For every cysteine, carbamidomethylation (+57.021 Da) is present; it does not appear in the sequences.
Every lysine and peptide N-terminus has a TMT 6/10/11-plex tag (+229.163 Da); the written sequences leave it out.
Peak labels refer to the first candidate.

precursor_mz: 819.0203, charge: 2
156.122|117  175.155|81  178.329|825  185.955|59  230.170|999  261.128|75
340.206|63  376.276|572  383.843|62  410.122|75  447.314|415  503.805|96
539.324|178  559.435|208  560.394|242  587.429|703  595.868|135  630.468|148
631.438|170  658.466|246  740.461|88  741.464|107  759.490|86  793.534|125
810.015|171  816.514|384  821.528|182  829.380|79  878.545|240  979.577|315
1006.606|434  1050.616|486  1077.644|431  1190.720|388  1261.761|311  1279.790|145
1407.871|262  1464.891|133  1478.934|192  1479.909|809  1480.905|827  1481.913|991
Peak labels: y1 +K at 376.276, y2 +A at 447.314, y3 +L at 560.394, y4 +A at 631.438, y5 +Q at 759.490, y6 +G at 816.514, y7 +Y at 979.577, y8 +A at 1050.616, b1 +K at 587.429, b2 +A at 658.466, b3 +Y at 821.528, b4 +G at 878.545, b5 +Q at 1006.606, b5++ at 503.805, b6 +A at 1077.644, b6++ at 539.324, b7 +L at 1190.720, b7++ at 595.868, b8 +A at 1261.761, a1 at 559.435, a2 at 630.468, a3 at 793.534, prec-H2O++ at 810.015, cleaved tag at 230.170
Plausible peptides:
* KAYGQALAK - 99%
Mods: only the fixed ones | Matched intensity: 61% | Backbone bonds with an ion: 8 of 8 | From protein: Transketolase (TKT, P29401) | Residues: 319-327

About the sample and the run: Sample species: Homo sapiens. Conditions of this sample: material: cultured cells. For digestion, trypsin was used. Fragment spectra were generated by HCD and measured on Orbitrap Fusion Lumos.